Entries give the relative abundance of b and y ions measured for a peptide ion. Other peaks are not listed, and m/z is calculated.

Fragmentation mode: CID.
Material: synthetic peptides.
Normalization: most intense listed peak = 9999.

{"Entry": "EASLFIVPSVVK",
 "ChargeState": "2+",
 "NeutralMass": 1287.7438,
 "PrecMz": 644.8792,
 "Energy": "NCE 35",
 "peaks": [[201.087, 337, "b2"], [246.181, 225, "y2"], [288.119, 449, "b3"], [314.705, 112, "y6^2"], [371.247, 225, "y7^2"], [401.203, 1011, "b4"], [432.282, 674, "y4"], [444.781, 225, "y8^2"], [501.323, 337, "y9^2"], [529.334, 8650, "y5"], [544.839, 337, "y10^2"], [548.271, 2921, "b5"], [580.358, 225, "y11^2"], [628.403, 9999, "y6"], [661.356, 1460, "b6"], [741.487, 9774, "y7"], [760.424, 2359, "b7"], [857.477, 8984, "b8"], [888.555, 6966, "y8"], [1001.639, 674, "y9"], [1043.577, 337, "b10"], [1088.671, 786, "y10"], [1142.646, 112, "b11"]]}

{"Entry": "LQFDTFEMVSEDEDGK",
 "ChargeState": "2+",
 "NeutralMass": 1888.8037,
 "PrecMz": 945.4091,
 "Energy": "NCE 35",
 "peaks": [[319.161, 100, "y3"], [389.218, 400, "b3"], [439.691, 600, "y8^2"], [448.204, 400, "y4"], [504.245, 600, "b4"], [505.211, 100, "y9^2"], [563.231, 1400, "y5"], [605.293, 800, "b5"], [692.273, 1300, "y6"], [693.790, 300, "y12^2"], [751.304, 200, "y13^2"], [752.361, 900, "b6"], [779.305, 9999, "y7"], [824.838, 800, "y14^2"], [878.374, 3000, "y8"], [881.404, 2400, "b7"], [888.867, 900, "y15^2"], [1009.414, 3401, "y9"], [1012.444, 1400, "b8"], [1111.513, 3601, "b9"], [1138.457, 3798, "y10"], [1198.545, 700, "b10"], [1285.525, 2800, "y11"], [1327.588, 600, "b11"], [1386.573, 1600, "y12"], [1442.614, 500, "b12"], [1501.600, 1700, "y13"], [1571.657, 500, "b13"], [1648.668, 4099, "y14"], [1686.684, 400, "b14"], [1743.705, 200, "b15"]]}

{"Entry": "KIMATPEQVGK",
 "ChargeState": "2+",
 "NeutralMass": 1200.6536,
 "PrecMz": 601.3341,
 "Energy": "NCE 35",
 "peaks": [[204.134, 700, "y2"], [242.186, 800, "b2"], [303.203, 600, "y3"], [373.227, 700, "b3"], [431.261, 600, "y4"], [444.264, 1200, "b4"], [499.771, 100, "b9^2"], [528.281, 600, "b10^2"], [537.287, 400, "y10^2"], [545.312, 1999, "b5"], [560.304, 200, "y5"], [657.357, 6201, "y6"], [758.404, 3701, "y7"], [771.407, 500, "b7"], [829.441, 4399, "y8"], [899.466, 700, "b8"], [960.482, 9999, "y9"], [998.534, 1500, "b9"], [1055.555, 800, "b10"], [1073.566, 5400, "y10"]]}

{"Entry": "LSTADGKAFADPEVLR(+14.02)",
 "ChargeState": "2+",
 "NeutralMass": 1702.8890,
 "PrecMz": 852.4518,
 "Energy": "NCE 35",
 "peaks": [[401.287, 300, "y3"], [481.751, 200, "b10^2"], [488.235, 400, "b5"], [545.257, 200, "b6"], [580.327, 100, "y10^2"], [608.838, 1300, "y11^2"], [627.382, 9999, "y5"], [666.351, 300, "y12^2"], [673.352, 800, "b7"], [701.870, 200, "y13^2"], [742.409, 1100, "y6"], [744.389, 1500, "b8"], [752.394, 600, "y14^2"], [758.388, 100, "b15^2"], [795.910, 400, "y15^2"], [813.446, 1700, "y7"], [891.457, 700, "b9"], [960.515, 2500, "y8"], [962.494, 800, "b10"], [1031.552, 3701, "y9"], [1077.521, 5497, "b11"], [1159.647, 400, "y10"], [1216.668, 900, "y11"], [1303.616, 200, "b13"], [1331.695, 200, "y12"], [1402.733, 100, "y13"], [1515.769, 200, "b15"]]}

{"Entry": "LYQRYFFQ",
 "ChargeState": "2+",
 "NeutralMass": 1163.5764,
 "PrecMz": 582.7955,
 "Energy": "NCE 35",
 "peaks": [[277.155, 3000, "b2"], [294.145, 6298, "y2"], [362.692, 100, "b5^2"], [405.213, 500, "b3"], [436.227, 600, "b6^2"], [441.213, 1100, "y3"], [444.722, 1500, "y6^2"], [509.761, 1200, "b7^2"], [526.253, 8100, "y7^2"], [561.314, 2700, "b4"], [604.277, 800, "y4"], [724.378, 2400, "b5"], [760.378, 2199, "y5"], [871.446, 9999, "b6"], [888.436, 6801, "y6"], [1018.515, 8798, "b7"], [1051.500, 400, "y7"]]}

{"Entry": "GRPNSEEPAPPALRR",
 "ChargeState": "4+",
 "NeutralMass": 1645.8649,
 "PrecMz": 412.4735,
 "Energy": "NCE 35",
 "peaks": [[293.184, 3899, "y8^3"], [321.154, 1000, "b6^2"], [336.198, 200, "y9^3"], [355.227, 500, "y6^2"], [379.212, 100, "y10^3"], [385.675, 3899, "b7^2"], [390.746, 300, "y7^2"], [439.272, 9999, "y8^2"], [469.720, 200, "b9^2"], [503.793, 2500, "y9^2"], [512.258, 200, "b5"], [641.300, 200, "b6"], [770.343, 700, "b7"]]}